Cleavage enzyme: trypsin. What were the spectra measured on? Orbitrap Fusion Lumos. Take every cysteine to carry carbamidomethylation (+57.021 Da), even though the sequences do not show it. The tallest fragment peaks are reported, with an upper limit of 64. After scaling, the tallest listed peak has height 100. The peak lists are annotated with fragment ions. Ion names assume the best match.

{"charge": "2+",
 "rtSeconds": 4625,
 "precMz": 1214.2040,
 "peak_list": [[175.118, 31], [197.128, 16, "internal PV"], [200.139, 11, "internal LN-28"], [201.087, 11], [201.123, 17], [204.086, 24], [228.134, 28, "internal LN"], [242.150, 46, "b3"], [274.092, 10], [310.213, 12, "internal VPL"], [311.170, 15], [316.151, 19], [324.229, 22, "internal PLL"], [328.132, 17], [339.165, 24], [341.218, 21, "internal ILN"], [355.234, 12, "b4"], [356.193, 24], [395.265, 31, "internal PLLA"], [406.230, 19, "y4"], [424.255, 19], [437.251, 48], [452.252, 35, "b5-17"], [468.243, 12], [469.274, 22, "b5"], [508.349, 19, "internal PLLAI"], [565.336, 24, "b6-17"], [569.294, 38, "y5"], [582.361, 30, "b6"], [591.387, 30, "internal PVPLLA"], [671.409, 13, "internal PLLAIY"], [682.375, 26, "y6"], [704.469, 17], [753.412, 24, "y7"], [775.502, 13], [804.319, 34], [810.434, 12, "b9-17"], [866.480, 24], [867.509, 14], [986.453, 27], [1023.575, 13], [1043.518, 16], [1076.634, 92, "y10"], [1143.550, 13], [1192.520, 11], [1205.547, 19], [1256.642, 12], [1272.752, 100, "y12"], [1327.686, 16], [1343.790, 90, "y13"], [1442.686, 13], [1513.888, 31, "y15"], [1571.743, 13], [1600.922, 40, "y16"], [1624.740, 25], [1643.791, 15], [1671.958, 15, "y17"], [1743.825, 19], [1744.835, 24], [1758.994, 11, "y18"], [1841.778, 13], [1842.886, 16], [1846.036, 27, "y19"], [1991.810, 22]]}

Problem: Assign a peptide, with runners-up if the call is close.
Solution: GAILNISSASGIAPVPLLAIYSATK
Est. probability: 99%
Probable second peptide in the scan: TVDIGVVTAEDALNYGFSGVMLR [z=2] - 175.118 is y1, 201.123 is b2, 316.151 is b3, 1256.642 is y11, 1327.686 is y12, 1571.743 is y14, 1743.825 is y16